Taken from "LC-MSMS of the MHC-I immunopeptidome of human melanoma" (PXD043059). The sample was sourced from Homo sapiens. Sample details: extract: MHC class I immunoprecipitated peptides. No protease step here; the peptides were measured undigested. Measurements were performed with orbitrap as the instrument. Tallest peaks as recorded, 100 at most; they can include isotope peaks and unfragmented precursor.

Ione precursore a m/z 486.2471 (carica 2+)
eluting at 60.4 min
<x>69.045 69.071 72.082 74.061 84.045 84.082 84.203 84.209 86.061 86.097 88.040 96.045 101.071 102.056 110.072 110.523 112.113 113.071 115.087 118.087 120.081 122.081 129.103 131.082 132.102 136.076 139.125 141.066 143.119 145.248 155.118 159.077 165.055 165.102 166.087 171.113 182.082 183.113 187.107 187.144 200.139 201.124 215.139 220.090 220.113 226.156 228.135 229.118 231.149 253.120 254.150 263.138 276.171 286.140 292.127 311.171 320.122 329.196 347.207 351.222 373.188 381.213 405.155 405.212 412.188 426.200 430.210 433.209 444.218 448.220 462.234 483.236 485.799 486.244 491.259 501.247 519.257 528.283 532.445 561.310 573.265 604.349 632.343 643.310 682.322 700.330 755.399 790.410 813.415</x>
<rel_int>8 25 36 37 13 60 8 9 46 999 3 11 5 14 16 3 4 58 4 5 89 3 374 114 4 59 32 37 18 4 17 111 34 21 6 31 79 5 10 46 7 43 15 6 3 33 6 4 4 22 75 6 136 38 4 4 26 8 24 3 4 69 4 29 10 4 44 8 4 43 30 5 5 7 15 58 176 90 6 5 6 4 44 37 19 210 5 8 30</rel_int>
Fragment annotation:
ion	m/z
y1 +Y	182.082
y2 +A	253.120
y3 +K	381.213
y4 +F	528.283
y5 +D	643.310
y6 +G	700.330
y7 +I	813.415
b2 +GT	159.077
b8	790.410
y6-H2O	682.322
b2-H2O	141.066
b3-H2O	254.150
b4-H2O	311.171
b5-H2O	426.200
b6-H2O	573.265
a2	131.082
precursor^2+	486.244
internal-IG-CO	143.119
internal-IG	171.113
internal-TI-CO	187.144
internal-KA	200.139
internal-TI	215.139
internal-FK	276.171
internal-IGD	286.140
internal-GDF	320.122
internal-FKA	347.207
internal-IGDF	433.209
internal-GDFK	448.220
internal-DFKA	462.234
T immonium	74.061
K-NH3 immonium	84.082
L/I immonium	86.097
D immonium	88.040
F immonium	120.081
Y immonium	136.076
Best candidate: GTIGDFKAY (prob. 99%)
Chemical formula: C45H66N10O14; Theoretical neutral mass: 970.4760 Da; Precursor error: +3.8 ppm; Share of listed intensity explained: 66%; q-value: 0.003; Measured neutral mass: 970.480 Da; Residues the ladder does not order: G1-T2